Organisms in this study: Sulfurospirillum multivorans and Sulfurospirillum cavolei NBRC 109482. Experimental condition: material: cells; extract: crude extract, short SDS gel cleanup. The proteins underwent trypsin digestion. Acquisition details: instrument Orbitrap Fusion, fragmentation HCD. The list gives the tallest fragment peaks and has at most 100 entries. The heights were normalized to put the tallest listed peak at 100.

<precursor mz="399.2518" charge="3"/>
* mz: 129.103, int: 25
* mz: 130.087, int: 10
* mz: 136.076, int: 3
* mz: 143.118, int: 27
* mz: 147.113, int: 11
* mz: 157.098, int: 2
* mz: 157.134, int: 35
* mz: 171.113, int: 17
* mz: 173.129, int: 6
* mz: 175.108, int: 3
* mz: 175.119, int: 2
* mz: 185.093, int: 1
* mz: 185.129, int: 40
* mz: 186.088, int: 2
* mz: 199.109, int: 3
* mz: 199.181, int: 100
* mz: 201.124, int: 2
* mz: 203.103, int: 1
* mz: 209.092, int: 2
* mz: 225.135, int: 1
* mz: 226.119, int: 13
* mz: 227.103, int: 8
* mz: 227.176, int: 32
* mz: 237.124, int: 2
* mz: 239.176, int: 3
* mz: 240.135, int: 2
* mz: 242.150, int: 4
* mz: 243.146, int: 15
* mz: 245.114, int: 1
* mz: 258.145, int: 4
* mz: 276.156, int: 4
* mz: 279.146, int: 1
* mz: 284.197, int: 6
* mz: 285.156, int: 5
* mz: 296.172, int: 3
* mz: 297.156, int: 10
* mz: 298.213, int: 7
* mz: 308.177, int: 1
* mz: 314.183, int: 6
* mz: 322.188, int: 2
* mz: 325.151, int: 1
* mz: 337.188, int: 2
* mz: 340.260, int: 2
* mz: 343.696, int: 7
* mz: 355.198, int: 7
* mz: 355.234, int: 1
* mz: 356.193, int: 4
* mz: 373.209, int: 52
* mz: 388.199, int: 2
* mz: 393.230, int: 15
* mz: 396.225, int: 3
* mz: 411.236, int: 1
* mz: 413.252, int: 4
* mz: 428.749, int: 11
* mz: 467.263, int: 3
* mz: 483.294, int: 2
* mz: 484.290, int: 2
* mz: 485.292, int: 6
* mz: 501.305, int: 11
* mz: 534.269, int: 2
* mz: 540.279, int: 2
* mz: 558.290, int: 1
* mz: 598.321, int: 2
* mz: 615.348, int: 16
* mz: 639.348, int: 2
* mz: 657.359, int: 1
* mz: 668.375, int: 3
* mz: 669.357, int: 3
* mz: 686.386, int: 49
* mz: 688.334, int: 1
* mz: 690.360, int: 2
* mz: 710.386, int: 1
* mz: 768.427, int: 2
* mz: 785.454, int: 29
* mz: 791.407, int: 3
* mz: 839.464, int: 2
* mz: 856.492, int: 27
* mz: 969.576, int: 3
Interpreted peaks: [(129.10, "y1-H2O"), (130.09, "y1-NH3"), (143.12, "AV-CO internal"), (147.11, "y1"), (157.13, "LA-CO internal"), (171.11, "AV internal"), (185.13, "LA internal"), (186.09, "AN internal"), (199.11, "PE-CO internal"), (199.18, "a2"), (209.09, "PE-H2O internal"), (227.10, "PE internal"), (227.18, "b2"), (242.15, "y4-H2O++"), (243.15, "NK internal"), (258.15, "y2-H2O"), (276.16, "y2"), (284.20, "LAV internal"), (285.16, "VAN internal"), (298.21, "ILA internal"), (308.18, "y5++"), (314.18, "ANK internal"), (340.26, "b3"), (343.70, "y6++"), (355.20, "y3-H2O"), (355.23, "LAVA internal"), (356.19, "AVAN internal"), (373.21, "y3"), (393.23, "y7++"), (411.24, "ANKP internal"), (413.25, "VANK internal"), (428.75, "y8++"), (483.29, "y4-H2O"), (485.29, "y9++"), (501.31, "y4"), (598.32, "y5-NH3"), (615.35, "y5"), (668.38, "y6-H2O"), (669.36, "y6-NH3"), (686.39, "y6"), (768.43, "y7-NH3"), (785.45, "y7"), (839.46, "y8-NH3"), (856.49, "y8"), (969.58, "y9")]
Sequence: IILAVANKPEK
Estimated probability: 99%
Competing matches: -
Precursor mass error: -0.0 ppm | Protein: Superoxide dismutase (sodB, A0AA86AJV3) | Position in protein: 56-66